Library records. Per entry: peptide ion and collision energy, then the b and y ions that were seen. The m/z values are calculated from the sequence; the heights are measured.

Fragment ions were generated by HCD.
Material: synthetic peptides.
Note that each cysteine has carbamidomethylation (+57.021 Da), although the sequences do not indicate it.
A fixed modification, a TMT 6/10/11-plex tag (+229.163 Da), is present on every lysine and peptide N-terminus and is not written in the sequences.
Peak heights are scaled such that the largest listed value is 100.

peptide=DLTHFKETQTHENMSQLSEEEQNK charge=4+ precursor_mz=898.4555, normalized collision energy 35
345.197 <33> "b1", 348.698 <3> "b4++", 376.276 <54> "y1", 458.281 <12> "b2"
477.606 <4> "b8+++", 490.319 <50> "y2", 520.292 <7> "b9+++", 553.975 <8> "b10+++"
559.329 <15> "b3", 599.661 <21> "b11+++", 600.861 <16> "b6++", 618.377 <38> "y3"
642.676 <54> "b12+++", 665.382 <19> "b7++", 680.690 <100> "b13+++", 696.388 <12> "b4"
715.906 <9> "b8++", 724.370 <19> "b14+++", 753.381 <24> "b15+++", 779.935 <28> "b9++"
796.067 <26> "b16+++", 830.459 <31> "b10++", 833.762 <8> "b17+++", 843.456 <5> "b5"
862.772 <6> "b18+++", 876.462 <29> "y5", 898.988 <40> "b11++", 963.510 <13> "b12++"
1005.505 <14> "y6", 1020.531 <20> "b13++", 1086.051 <4> "b14++", 1092.537 <32> "y7"
1129.567 <5> "b15++", 1205.621 <12> "y8"

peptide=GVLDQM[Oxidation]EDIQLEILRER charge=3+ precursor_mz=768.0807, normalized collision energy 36
175.119 <44> "y1", 230.635 <2> "y3++", 287.192 <10> "b1", 304.162 <9> "y2"
343.719 <21> "y5++", 386.260 <25> "b2", 408.240 <3> "y6++", 460.263 <3> "y3"
464.782 <6> "y7++", 499.344 <27> "b3", 528.812 <9> "y8++", 573.347 <4> "y4"
585.354 <100> "y9++", 614.371 <78> "b4", 642.867 <17> "y10++", 686.431 <8> "y5"
707.388 <8> "y11++", 742.430 <38> "b5", 815.473 <10> "y6", 844.935 <5> "y13++"
889.465 <4> "b6", 928.557 <11> "y7", 958.991 <1> "y15++", 1000.040 <3> "b15++"
1056.616 <8> "y8", 1064.562 <5> "b16++", 1133.535 <16> "b8", 1169.700 <7> "y9"
1246.619 <3> "b9", 1284.727 <2> "y10", 1374.677 <1> "b10", 1413.770 <1> "y11"

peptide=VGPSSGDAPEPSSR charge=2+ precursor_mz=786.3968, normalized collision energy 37
175.119 <14> "y1", 262.151 <3> "y2", 329.239 <40> "b1", 349.183 <1> "y3"
386.260 <19> "b2", 446.236 <70> "y4", 570.345 <5> "b4", 575.278 <2> "y5"
657.377 <4> "b5", 672.331 <14> "y6", 714.398 <3> "b6", 743.368 <100> "y7"
829.425 <67> "b7", 858.395 <2> "y8", 900.462 <18> "b8", 915.417 <4> "y9"
997.515 <2> "b9", 1002.449 <4> "y10", 1089.481 <3> "y11", 1126.558 <22> "b10"
1186.533 <10> "y12", 1243.555 <31> "y13"

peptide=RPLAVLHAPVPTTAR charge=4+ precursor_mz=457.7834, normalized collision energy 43
175.119 <33> "y1", 246.156 <3> "y2", 273.156 <9> "y5++", 298.708 <1> "b3++"
334.226 <13> "b4++", 339.557 <9> "b7+++", 347.204 <9> "y3", 383.760 <48> "b5++"
386.271 <8> "b1", 440.303 <100> "b6++", 448.251 <16> "y4", 508.832 <25> "b7++"
544.351 <6> "b8++", 545.304 <54> "y5", 644.373 <3> "y6", 667.445 <5> "b4"
741.425 <8> "y7", 766.514 <15> "b5", 879.598 <16> "b6"

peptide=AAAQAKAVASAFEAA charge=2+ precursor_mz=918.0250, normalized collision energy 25
301.207 <4> "b1", 372.244 <4> "b2", 437.203 <1> "y4", 443.282 <4> "b3"
535.840 <4> "b7++", 571.340 <3> "b4", 585.374 <17> "b8++", 595.272 <2> "y6"
620.893 <19> "b9++", 642.377 <3> "b5", 664.409 <13> "b10++", 666.309 <2> "y7"
699.927 <29> "b11++", 773.461 <38> "b12++", 837.983 <100> "b13++", 873.501 <94> "b14++"
999.635 <2> "b6", 1070.672 <2> "b7", 1169.741 <4> "b8", 1193.673 <1> "y10"
1240.778 <3> "b9", 1264.710 <2> "y11", 1392.768 <1> "y12", 1463.806 <1> "y13"
1534.843 <2> "y14"

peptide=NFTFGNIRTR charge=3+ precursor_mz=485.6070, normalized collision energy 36
175.119 <53> "y1", 216.638 <3> "y3++", 273.180 <11> "y4++", 276.167 <29> "y2"
330.201 <5> "y5++", 344.213 <76> "b1", 358.712 <12> "y6++", 432.246 <16> "y7++"
482.770 <15> "y8++", 491.282 <96> "b2", 545.352 <3> "y4", 556.304 <30> "y9++"
590.327 <13> "b8++", 592.329 <100> "b3", 640.851 <22> "b9++", 659.395 <5> "y5"
716.416 <16> "y6", 739.398 <14> "b4", 796.419 <29> "b5", 863.485 <13> "y7"
910.462 <26> "b6", 964.532 <10> "y8", 1023.546 <5> "b7", 1111.601 <5> "y9"

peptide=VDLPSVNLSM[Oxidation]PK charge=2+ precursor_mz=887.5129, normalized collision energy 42
329.239 <13> "b1", 376.276 <10> "y1", 444.266 <100> "b2", 473.328 <44> "y2"
557.350 <22> "b3", 654.402 <3> "b4", 741.434 <6> "b5", 840.503 <4> "b6"
954.546 <6> "b7", 1067.630 <3> "b8", 1154.662 <3> "b9"

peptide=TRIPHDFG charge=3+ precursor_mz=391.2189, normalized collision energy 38
223.108 <21> "y2", 244.163 <83> "b2++", 300.705 <16> "b3++", 331.218 <6> "b1"
349.232 <100> "b4++", 417.761 <82> "b5++", 475.274 <86> "b6++", 487.319 <13> "b2"
600.403 <4> "b3", 697.456 <9> "b4"

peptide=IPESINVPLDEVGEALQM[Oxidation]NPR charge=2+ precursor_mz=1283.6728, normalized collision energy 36
175.119 <3> "y1", 272.172 <12> "y2", 343.254 <100> "b1", 386.215 <6> "y3"
440.307 <3> "b2", 533.250 <1> "y4", 569.350 <17> "b3", 656.382 <23> "b4"
661.309 <2> "y5", 769.466 <14> "b5", 774.393 <1> "y6", 845.430 <4> "y7"
883.509 <51> "b6", 982.577 <37> "b7", 1031.494 <3> "y9", 1130.562 <3> "y10"
1192.714 <2> "b9", 1259.605 <7> "y11", 1307.741 <7> "b10", 1374.632 <1> "y12"
1436.783 <3> "b11", 1535.852 <2> "b12", 1584.769 <13> "y14", 1683.837 <1> "y15"
1797.880 <1> "y16"

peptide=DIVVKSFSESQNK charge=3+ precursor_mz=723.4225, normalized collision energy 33
345.197 <100> "b1", 376.276 <54> "y1", 458.281 <47> "b2", 490.319 <27> "y2"
507.342 <26> "b5++", 550.858 <21> "b6++", 557.350 <53> "b3", 618.377 <13> "y3"
624.392 <8> "b7++", 656.418 <28> "b4", 667.908 <14> "b8++", 705.409 <34> "y4"
732.429 <22> "b9++", 756.925 <15> "y9++", 775.945 <7> "b10++", 806.459 <15> "y10++"
834.452 <10> "y5", 839.974 <8> "b11++", 855.993 <12> "y11++", 896.996 <8> "b12++"
912.535 <14> "y12++", 921.484 <16> "y6", 1013.676 <2> "b5", 1068.552 <10> "y7"
1155.584 <17> "y8", 1512.842 <3> "y9"

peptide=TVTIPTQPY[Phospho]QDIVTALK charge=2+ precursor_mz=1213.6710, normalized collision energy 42
331.218 <36> "b1", 376.276 <44> "y1", 430.286 <50> "b2", 489.360 <22> "y2"
531.334 <100> "b3", 560.397 <16> "y3", 644.418 <34> "b4", 661.445 <23> "y4"
760.513 <14> "y5", 842.518 <2> "b6", 873.597 <8> "y6", 970.577 <4> "b7"
988.624 <3> "y7", 1116.683 <2> "y8", 1456.765 <3> "y10"

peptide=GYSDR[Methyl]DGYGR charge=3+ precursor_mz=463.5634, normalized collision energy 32
175.119 <38> "y1", 232.140 <12> "y2", 287.192 <10> "b1", 369.188 <100> "y6++"
395.204 <8> "y3", 411.719 <13> "b5++", 426.702 <8> "y7++", 450.255 <21> "b2"
452.225 <90> "y4", 469.232 <57> "b6++", 497.743 <23> "b7++", 537.287 <14> "b3"
567.252 <38> "y5", 579.275 <17> "b8++", 607.786 <39> "b9++", 652.314 <72> "b4"